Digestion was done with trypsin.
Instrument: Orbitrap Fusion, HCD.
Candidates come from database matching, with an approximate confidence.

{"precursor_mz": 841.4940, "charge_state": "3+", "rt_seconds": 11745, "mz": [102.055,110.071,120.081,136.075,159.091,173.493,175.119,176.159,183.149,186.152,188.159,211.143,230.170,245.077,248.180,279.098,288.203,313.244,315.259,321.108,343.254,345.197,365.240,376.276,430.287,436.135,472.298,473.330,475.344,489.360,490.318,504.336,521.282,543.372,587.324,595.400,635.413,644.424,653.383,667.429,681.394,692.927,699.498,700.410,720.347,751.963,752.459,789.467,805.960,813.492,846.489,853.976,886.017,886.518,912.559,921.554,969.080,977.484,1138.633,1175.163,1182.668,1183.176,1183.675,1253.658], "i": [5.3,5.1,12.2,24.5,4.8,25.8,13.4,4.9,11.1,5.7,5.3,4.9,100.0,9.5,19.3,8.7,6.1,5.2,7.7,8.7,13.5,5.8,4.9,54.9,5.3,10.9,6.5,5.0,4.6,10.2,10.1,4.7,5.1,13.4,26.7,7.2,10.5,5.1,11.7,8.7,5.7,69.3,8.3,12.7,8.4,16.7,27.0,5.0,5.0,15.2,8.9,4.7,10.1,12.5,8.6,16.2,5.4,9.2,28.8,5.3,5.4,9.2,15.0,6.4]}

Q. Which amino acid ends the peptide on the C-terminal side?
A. K = lysine.

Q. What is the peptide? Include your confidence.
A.
1) [+229.1629]-LEDLIVK[+229.1629]DGLTDVYNK[+229.1629] (confidence 99%)

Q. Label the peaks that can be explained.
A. 376.276 (y1), 490.318 (y2), 653.383 (y3), 1138.633 (y8), 1253.658 (y9), 805.960 (y10++), 343.254 (b1), 472.298 (b2), 587.324 (b3), 700.410 (b4), 813.492 (b5), 912.559 (b6), 635.413 (b7++), 692.927 (b8++), 886.017 (b12++), 846.489 (y11-H2O++), 315.259 (a1), 245.077 (internal-ED), 102.055 (immonium E), 136.075 (immonium Y), 230.170 (cleaved tag), 886.518 (b12++ iso1)

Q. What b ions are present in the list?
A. b1, b2, b3, b4, b5, b6, b7, b8 and b12.

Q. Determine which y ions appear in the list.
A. y1, y2, y3, y8, y9 and y10.

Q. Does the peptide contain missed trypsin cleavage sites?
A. 1; cleavage was missed after K7.